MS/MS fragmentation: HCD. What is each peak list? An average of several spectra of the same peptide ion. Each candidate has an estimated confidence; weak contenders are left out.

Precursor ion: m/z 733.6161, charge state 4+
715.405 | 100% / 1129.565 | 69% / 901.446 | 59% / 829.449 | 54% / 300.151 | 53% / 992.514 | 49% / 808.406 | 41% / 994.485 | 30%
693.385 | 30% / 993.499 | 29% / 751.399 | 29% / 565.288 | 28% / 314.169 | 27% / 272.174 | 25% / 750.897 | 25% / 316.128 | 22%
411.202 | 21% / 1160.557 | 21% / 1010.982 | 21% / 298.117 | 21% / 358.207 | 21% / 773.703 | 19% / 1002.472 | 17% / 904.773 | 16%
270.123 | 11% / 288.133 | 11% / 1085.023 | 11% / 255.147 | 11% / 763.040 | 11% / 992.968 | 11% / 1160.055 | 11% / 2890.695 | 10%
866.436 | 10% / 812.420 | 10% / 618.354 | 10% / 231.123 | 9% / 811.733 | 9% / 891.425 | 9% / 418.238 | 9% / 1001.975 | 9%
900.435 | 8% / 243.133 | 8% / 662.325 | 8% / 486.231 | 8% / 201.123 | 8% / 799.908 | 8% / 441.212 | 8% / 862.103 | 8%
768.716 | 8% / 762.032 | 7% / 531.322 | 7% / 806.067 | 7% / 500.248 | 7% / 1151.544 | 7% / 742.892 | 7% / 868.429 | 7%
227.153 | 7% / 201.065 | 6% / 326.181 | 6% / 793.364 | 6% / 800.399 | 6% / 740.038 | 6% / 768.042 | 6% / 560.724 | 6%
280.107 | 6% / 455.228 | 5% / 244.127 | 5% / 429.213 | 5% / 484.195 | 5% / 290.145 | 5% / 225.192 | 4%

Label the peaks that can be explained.
290.145,y2 +DR
418.238,y3 +K
531.322,y4 +L
618.354,y5 +S
715.405,y6 +P
358.207,y6 2+
829.449,y7 +N
992.514,y8 +Y
1129.565,y9 +H
565.288,y9 2+
693.385,y11 2+ +KK
750.897,y12 2+ +D
808.406,y13 2+ +D
901.446,y14 2+ +W
1002.472,y15 2+ +W(ox)
806.067,y19 3+
314.169,b3 +ALE
812.420,y7-NH3
201.123,int SL
243.133,int LE
244.127,int DK
300.151,int LAD
751.399,y12 2+ iso1

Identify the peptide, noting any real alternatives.
ALEW(ox)LADIW(ox)WDDKKHYNPSLKDR, probable / ALEWLADIW(ox)W(ox)DDKKHYNPSLKDR, unlikely
Same sequence; the site is what is uncertain.

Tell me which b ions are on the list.
b3.

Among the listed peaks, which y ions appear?
y2, y3, y4, y5, y6, y7, y8, y9, y11, y12, y13, y14, y15 and y19.

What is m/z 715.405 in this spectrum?
At m/z 715.405: y6, corresponding to the last 6 residues (PSLKDR), charge 1+.